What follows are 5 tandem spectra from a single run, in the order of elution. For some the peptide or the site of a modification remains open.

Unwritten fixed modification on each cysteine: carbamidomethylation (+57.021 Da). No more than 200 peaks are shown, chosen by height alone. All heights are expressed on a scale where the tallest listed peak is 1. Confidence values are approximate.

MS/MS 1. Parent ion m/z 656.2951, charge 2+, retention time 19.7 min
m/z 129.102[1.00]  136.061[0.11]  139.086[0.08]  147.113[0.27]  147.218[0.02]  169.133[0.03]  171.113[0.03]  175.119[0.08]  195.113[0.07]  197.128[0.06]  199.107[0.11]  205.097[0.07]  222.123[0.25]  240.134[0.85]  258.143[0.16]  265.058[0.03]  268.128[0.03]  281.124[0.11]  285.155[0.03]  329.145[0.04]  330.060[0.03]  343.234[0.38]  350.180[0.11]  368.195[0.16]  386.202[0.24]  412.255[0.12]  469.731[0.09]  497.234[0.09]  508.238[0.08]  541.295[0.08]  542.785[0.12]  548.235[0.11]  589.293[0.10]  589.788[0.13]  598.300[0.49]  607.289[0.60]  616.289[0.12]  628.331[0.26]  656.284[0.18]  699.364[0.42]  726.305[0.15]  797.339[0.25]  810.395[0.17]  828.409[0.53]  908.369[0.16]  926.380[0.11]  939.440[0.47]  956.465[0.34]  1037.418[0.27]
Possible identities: {"EKQEASES(ph)PVK": "confident"}
Chemical formula: C51H87N14O24P
Peak assignments: 129.102 y1-H2O, 147.113 y1, 169.133 internal PV-CO, 197.128 internal PV, 240.134 b2-H2O, 258.143 b2, 265.058 internal S(ph)P, 329.145 internal QEA, 343.234 y3, 350.180 y7-H3PO4²⁺, 368.195 b3-H2O, 386.202 b3, 412.255 y4-H3PO4, 497.234 b4-H2O, 541.295 y5-H3PO4, 542.785 y10-H3PO4²⁺, 628.331 y6-H3PO4, 699.364 y7-H3PO4, 726.305 y6, 797.339 y7, 828.409 y8-H3PO4, 908.369 y8-H2O, 926.380 y8, 956.465 y9-H3PO4, 1037.418 y9-NH3

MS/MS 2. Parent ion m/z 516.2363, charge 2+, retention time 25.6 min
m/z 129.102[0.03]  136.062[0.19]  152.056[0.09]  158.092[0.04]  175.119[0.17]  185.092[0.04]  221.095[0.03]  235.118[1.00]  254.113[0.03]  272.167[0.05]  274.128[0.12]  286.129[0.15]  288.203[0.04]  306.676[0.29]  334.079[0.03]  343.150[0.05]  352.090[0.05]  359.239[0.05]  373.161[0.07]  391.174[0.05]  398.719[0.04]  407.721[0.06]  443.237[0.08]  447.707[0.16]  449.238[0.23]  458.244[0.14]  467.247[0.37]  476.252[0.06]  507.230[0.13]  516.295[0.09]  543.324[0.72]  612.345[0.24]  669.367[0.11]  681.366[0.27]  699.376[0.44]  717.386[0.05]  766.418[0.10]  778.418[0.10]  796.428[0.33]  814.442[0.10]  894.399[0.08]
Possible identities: {"HPSS(ph)PSALR": "confident"}
Chemical formula: C40H67N14O16P
Peak assignments: 158.092 y1-NH3, 175.119 y1, 185.092 internal PS, 235.118 b2, 272.167 y5²⁺, 288.203 y2, 306.676 y6-H3PO4²⁺, 334.079 internal PSS(ph)-H2O, 352.090 internal PSS(ph), 359.239 y3, 391.174 b4-H3PO4, 398.719 y8-H3PO4²⁺, 447.707 y8²⁺, 467.247 precursor-H3PO4²⁺, 507.230 precursor-H2O²⁺, 543.324 y5, 612.345 y6-H3PO4, 699.376 y7-H3PO4, 796.428 y8-H3PO4, 894.399 y8

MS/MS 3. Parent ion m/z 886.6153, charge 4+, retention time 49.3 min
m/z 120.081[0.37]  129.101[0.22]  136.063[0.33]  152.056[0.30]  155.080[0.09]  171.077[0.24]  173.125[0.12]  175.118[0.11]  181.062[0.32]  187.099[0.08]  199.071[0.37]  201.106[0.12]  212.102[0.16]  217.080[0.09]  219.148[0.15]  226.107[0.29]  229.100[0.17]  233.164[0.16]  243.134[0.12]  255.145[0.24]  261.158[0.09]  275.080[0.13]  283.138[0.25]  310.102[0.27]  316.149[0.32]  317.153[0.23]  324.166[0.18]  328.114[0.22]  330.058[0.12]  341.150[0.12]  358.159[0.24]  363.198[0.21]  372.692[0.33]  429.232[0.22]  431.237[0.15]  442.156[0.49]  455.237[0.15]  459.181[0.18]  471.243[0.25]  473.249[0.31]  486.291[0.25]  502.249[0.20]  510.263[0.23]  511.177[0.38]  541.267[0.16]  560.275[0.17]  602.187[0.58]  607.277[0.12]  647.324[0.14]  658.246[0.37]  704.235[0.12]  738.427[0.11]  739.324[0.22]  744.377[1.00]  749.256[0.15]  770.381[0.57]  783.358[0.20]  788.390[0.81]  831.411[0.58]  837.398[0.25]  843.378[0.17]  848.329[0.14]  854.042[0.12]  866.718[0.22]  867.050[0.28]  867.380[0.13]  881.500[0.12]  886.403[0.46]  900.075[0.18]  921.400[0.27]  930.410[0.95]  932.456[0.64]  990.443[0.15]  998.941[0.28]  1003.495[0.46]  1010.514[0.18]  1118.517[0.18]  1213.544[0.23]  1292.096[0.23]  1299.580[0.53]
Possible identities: {"(ac)-SS(ph)ENCFVAENSSLHPESGQENDATSPHFSTR": "possible", "(ac)-S(ph)SENCFVAENSSLHPESGQENDATSPHFSTR": "possible"}
Too few site-determining ions to place the modification firmly.
Peak assignments, assuming the first: 120.081 immonium F, 175.118 y1, 199.071 b2-H3PO4, 217.080 internal ES, 275.080 internal NC, 324.166 y5²⁺, 328.114 b3-H3PO4, 363.198 y3, 372.692 y6²⁺, 442.156 b4-H3PO4, 502.249 y9²⁺, 510.263 y4, 602.187 b5-H3PO4, 647.324 y5, 744.377 y6, 749.256 b6-H3PO4, 831.411 y7, 848.329 b7-H3PO4, 866.718 y24³⁺, 867.050 y24³⁺ 13C, 867.380 y24³⁺ 13C2, 921.400 y17-H2O²⁺, 930.410 y17²⁺, 932.456 y8, 998.941 y18²⁺, 1003.495 y9, 1118.517 y10, 1299.580 y24²⁺

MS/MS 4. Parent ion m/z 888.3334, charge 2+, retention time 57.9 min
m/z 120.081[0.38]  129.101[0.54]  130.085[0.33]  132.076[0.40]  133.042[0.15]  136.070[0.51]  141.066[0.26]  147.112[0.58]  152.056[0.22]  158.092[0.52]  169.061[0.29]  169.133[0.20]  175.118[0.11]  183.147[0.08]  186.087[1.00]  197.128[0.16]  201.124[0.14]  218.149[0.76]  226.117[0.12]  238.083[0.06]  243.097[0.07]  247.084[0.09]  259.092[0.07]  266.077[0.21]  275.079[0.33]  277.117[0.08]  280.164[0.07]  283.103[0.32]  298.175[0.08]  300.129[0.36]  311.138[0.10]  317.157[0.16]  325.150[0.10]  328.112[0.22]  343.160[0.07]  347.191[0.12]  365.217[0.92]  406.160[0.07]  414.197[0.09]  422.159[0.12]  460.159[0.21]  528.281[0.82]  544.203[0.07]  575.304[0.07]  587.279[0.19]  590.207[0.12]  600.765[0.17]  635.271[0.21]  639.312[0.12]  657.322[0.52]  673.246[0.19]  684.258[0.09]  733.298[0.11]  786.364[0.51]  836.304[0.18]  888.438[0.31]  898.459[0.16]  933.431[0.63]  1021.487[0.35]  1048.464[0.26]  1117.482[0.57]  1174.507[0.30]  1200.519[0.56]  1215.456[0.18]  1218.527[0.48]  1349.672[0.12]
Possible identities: {"NANCTS(ph)DFEEYFAK": "confident"}
Chemical formula: C73H103N18O30PS
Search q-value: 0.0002
Peak assignments: 120.081 immonium F, 129.101 y1-H2O, 130.085 y1-NH3, 133.042 immonium C(cam), 147.112 y1, 158.092 a2, 169.061 b2-NH3, 186.087 b2, 201.124 y2-NH3, 218.149 y2, 247.084 internal NC-CO, 259.092 internal EE, 275.079 internal NC, 277.117 internal FE, 283.103 b3-NH3, 300.129 b3, 311.138 internal YF, 365.217 y3, 406.160 internal FEE, 460.159 b4, 528.281 y4, 639.312 y5-H2O, 657.322 y5, 786.364 y6, 933.431 y7, 1048.464 y8, 1117.482 y9-H3PO4, 1215.456 y9, 1218.527 y10-H3PO4

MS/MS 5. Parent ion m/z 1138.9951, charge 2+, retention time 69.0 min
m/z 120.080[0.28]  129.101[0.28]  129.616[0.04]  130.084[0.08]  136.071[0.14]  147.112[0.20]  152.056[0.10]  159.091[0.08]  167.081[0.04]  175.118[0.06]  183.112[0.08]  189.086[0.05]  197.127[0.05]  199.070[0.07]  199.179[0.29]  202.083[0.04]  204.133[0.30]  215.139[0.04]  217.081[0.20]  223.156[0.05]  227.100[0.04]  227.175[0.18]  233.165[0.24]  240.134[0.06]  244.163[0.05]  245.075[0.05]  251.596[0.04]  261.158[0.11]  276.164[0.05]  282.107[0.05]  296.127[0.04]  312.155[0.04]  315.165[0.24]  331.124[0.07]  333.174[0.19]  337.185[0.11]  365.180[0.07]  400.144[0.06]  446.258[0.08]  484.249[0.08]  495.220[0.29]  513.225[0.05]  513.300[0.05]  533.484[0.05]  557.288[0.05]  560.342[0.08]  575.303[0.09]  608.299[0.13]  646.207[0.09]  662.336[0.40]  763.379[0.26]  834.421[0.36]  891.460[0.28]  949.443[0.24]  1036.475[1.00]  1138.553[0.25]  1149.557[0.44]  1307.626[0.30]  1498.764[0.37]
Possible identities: {"IISENS(ph)MDSAISDATSELEGK": "likely", "IIS(ph)ENSMDSAISDATSELEGK": "unlikely"}
Too few site-determining ions to place the modification firmly.
Peak assignments, assuming the first: 129.101 y1-H2O, 130.084 y1-NH3, 147.112 y1, 189.086 internal TS, 199.070 internal SE-H2O, 199.179 a2, 204.133 y2, 217.081 internal SE, 227.175 b2, 315.165 y3-H2O, 331.124 internal SEN, 333.174 y3, 446.258 y4, 557.288 b5, 575.303 y5, 662.336 y6, 763.379 y7, 834.421 y8, 949.443 y9, 1036.475 y10, 1149.557 y11, 1307.626 y13

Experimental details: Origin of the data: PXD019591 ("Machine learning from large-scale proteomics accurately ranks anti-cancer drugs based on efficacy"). The origin of the sample is Homo sapiens. Recorded for this sample: material: cancer cell line. Proteins were digested with trypsin. The data come from Q Exactive Plus.